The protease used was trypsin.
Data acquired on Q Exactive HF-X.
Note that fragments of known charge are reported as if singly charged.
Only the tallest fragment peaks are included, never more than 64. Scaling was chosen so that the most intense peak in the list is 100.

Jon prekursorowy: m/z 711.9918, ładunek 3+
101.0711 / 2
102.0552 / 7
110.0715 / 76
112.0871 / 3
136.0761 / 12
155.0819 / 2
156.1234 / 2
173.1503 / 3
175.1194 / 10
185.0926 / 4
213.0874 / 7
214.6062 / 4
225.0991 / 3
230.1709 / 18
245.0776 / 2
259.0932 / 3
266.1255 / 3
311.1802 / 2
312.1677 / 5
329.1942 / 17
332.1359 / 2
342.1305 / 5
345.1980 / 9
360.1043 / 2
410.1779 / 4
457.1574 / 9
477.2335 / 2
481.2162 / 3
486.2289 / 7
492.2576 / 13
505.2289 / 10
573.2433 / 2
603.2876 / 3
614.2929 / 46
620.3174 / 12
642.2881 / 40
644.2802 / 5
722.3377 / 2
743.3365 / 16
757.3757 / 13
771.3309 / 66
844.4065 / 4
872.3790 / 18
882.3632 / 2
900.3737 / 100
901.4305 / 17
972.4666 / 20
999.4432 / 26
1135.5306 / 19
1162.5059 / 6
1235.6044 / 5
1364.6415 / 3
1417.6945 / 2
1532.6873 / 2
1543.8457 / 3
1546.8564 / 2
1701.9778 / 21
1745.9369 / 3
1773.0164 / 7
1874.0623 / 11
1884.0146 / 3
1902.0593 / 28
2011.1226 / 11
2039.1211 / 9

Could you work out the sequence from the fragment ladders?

Precursor m/z 711.9918, charge 3+, neutral mass 2132.954 Da.

y series from the C-terminal end, starting value H2O + H+ (19.018):
y1 175.1194: +156.1016 = R
y3 329.1942: +154.0748 = possibly G + P
y4 492.2576: +163.0634 = Y
y5 620.3174: +128.0598 = Q
y6 757.3757: +137.0583 = H
y7 844.4065: +87.0308 = S
y8 901.4305: +57.0240 = G
y9 972.4666: +71.0361 = A
y10 1135.5306: +163.0640 = Y
MH+ minus the last y ion: 998.43 = a gap that this step does not resolve

b ladder, read from the N-terminal end, beginning with a proton (1.007):
b1 345.1980: +344.1907 = D with the terminal +229.16
b2 505.2289: +160.0309 = C(+57.02)
b3 642.2881: +137.0592 = H
b4 771.3309: +129.0428 = E
b5 900.3737: +129.0428 = E
b6 999.4432: +99.0695 = V
b7 1162.5059: +163.0627 = Y

The steps fix [+229.1629]-DC[+57.0215]HEEVYAGSHQY[gap 154.0748]R, where a mass stands for residues that they leave open.

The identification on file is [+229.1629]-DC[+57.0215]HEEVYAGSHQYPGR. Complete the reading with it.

PG weighs 154.074, for the gap of 154.0748.
Peptide mass: 2132.954 Da (calculated).

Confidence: 0.99
Peaks accounted for: {"immonium Q": 101.0711, "immonium E": 102.0552, "immonium H": 110.0715, "immonium R-NH3": 112.0871, "immonium Y": 136.0761, "internal-PG": 155.0819, "y1+": 175.1194, "internal-SH": 225.0991, "tag ion": 230.1709, "internal-EE": 259.0932, "internal-HQ": 266.1255, "y3-NH3+": 312.1677, "y3+": 329.1942, "b1+": 345.1980, "internal-GSHQ": 410.1779, "a2+": 477.2335, "y4+": 492.2576, "b2+": 505.2289, "y5-NH3+": 603.2876, "a3+": 614.2929, "y5+": 620.3174, "b3+": 642.2881, "a4+": 743.3365, "y6+": 757.3757, "b4+": 771.3309, "y7+": 844.4065, "a5+": 872.3790, "b5-H2O+": 882.3632, "b5+": 900.3737, "y8+": 901.4305, "y9+": 972.4666, "b6+": 999.4432, "y10+": 1135.5306, "b7+": 1162.5059}